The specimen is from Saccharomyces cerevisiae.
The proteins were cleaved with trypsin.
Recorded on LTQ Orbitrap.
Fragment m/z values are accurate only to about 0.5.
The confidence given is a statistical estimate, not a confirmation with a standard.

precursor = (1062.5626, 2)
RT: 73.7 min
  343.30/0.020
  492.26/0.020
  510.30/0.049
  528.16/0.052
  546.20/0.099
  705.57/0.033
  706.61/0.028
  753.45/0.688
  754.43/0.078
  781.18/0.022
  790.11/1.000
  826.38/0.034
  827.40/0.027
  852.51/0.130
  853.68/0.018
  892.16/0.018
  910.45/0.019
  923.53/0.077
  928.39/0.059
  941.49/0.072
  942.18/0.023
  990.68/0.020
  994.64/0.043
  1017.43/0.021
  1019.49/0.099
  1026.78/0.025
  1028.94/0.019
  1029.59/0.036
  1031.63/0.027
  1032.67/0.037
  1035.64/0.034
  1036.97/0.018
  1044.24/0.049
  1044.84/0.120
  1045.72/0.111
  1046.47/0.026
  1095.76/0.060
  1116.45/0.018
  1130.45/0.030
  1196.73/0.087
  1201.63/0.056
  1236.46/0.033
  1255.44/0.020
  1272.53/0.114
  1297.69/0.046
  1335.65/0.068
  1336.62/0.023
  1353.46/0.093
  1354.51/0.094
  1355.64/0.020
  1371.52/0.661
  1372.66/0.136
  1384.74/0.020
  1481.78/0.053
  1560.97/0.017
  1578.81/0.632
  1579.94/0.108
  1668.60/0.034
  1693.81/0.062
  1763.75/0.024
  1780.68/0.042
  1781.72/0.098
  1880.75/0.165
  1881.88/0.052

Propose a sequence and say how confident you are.
NQTSDPPSTTTAAVPSIIVPK
Certainty: near certain

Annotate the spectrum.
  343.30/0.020 y3
  492.26/0.020 ?
  510.30/0.049 ?
  528.16/0.052 b5-H2O
  546.20/0.099 b5
  705.57/0.033 ?
  706.61/0.028 ?
  753.45/0.688 y7
  754.43/0.078 y7 isotope
  781.18/0.022 ?
  790.11/1.000 y16^2+
  826.38/0.034 ?
  827.40/0.027 ?
  852.51/0.130 y8
  853.68/0.018 y8 isotope
  892.16/0.018 ?
  910.45/0.019 ?
  923.53/0.077 y9
  928.39/0.059 b9
  941.49/0.072 y19^2+
  942.18/0.023 ?
  990.68/0.020 ?
  994.64/0.043 y10
  1017.43/0.021 ?
  1019.49/0.099 ?
  1026.78/0.025 ?
  1028.94/0.019 ?
  1029.59/0.036 b10
  1031.63/0.027 ?
  1032.67/0.037 ?
  1035.64/0.034 ?
  1036.97/0.018 ?
  1044.24/0.049 ?
  1044.84/0.120 ?
  1045.72/0.111 ?
  1046.47/0.026 ?
  1095.76/0.060 y11
  1116.45/0.018 ?
  1130.45/0.030 b11
  1196.73/0.087 y12
  1201.63/0.056 b12
  1236.46/0.033 ?
  1255.44/0.020 b13-NH3
  1272.53/0.114 b13
  1297.69/0.046 y13
  1335.65/0.068 ?
  1336.62/0.023 ?
  1353.46/0.093 b14-H2O
  1354.51/0.094 b14-NH3
  1355.64/0.020 b14-NH3 isotope
  1371.52/0.661 b14
  1372.66/0.136 b14 isotope
  1384.74/0.020 ?
  1481.78/0.053 y15
  1560.97/0.017 ?
  1578.81/0.632 y16
  1579.94/0.108 y16 isotope
  1668.60/0.034 b17
  1693.81/0.062 y17
  1763.75/0.024 b18-H2O
  1780.68/0.042 ?
  1781.72/0.098 b18
  1880.75/0.165 b19
  1881.88/0.052 ?

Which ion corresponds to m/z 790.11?
The identity of the m/z 790.11 peak is y16^2+: the last 16 residues (PPSTTTAAVPSIIVPK), charge 2+.

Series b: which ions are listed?
b5, b9, b10, b11, b12, b13, b14, b17, b18 and b19.